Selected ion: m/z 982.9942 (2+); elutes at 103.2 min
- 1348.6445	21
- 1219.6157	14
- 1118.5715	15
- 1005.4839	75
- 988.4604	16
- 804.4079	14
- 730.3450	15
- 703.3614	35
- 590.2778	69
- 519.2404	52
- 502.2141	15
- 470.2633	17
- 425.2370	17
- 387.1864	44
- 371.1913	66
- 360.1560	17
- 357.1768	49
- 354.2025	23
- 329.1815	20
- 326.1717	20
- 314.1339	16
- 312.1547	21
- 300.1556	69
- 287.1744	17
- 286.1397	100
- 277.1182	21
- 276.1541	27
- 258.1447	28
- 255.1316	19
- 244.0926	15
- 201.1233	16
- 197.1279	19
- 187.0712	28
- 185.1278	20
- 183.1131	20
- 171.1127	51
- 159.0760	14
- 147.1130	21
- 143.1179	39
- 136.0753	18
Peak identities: a2 (143.1179); y1 (147.1130); int DA-CO (159.0760); b2 (171.1127); int IS-H2O (183.1131); int AL (185.1278); int DA (187.0712); int IS (201.1233); int NE (244.0926); a3 (258.1447); y2 (276.1541); int FE (277.1182); b3 (286.1397); int DAL (300.1556); a4 (329.1815); b4 (357.1768); y3-H2O (387.1864); b5 (470.2633); y4-NH3 (502.2141); y4 (519.2404); y5 (590.2778); y6 (703.3614); y7 (804.4079); y9-NH3 (988.4604); y9 (1005.4839); y10 (1118.5715); y11 (1219.6157)
First choice: AVDALFETISNTLANEEK [0.99]
Chemical formula: C85H137N21O32
Precursor error: -0.0 ppm
Explained intensity: 76%
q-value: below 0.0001
Observed mass: 1963.974 Da

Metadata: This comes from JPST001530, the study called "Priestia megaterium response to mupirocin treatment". Sample from Priestia megaterium NBRC 15308 = ATCC 14581. Proteomic analysis of Priestia megaterium cells on a Q Exactive mass spectrometer. Recorded for this sample: strain: NBRC 15308 (ATCC 14581). Digest: trypsin. What were the spectra measured on? Q Exactive.